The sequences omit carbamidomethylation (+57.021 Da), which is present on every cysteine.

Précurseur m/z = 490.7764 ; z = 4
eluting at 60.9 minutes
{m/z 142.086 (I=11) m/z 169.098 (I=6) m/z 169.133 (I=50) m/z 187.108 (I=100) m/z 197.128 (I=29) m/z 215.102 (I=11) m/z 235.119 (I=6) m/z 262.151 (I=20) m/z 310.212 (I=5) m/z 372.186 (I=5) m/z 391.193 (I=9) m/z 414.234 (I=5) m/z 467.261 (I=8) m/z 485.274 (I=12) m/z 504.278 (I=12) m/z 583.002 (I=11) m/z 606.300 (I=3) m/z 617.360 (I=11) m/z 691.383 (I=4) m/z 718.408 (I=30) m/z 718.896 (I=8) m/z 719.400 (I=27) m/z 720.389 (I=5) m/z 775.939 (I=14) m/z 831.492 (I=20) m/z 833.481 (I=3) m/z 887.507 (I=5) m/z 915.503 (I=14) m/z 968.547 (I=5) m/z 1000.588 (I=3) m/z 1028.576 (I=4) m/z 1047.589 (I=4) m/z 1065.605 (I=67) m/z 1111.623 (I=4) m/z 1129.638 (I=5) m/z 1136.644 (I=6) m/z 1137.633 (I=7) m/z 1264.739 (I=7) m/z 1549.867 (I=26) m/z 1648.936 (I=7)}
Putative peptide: DVPVLGDKAPHITLLESR
Probability correct: 99%
Competing matches: none
Error: -1.2 ppm
Intensity explained: 76%
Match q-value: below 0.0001
Species: Sordaria macrospora
Measured neutral mass: 1959.076 Da
Identified fragments:
internal AP	169.098
internal VP-28	169.133
a2	187.108
internal VP	197.128
b2	215.102
internal PH	235.119
y2	262.151
internal PVL	310.212
internal GDKA	372.186
y3	391.193
internal LGDK	414.234
y4	504.278
y5	617.360
y6	718.408
y13^2	718.896
y7	831.492
y8	968.547
y9-18	1047.589
y9	1065.605
y10	1136.644
y11	1264.739
y14	1549.867
y15	1648.936

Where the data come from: Source organism: Sordaria macrospora. Sample details: strain: R19027 (wild type); genotype: wild type; genome: PRJNA391581; material: mycelium; time: 7 days; medium: BMM liquid medium; method: trypsin digestion, pH 8. Proteolysis was carried out with trypsin.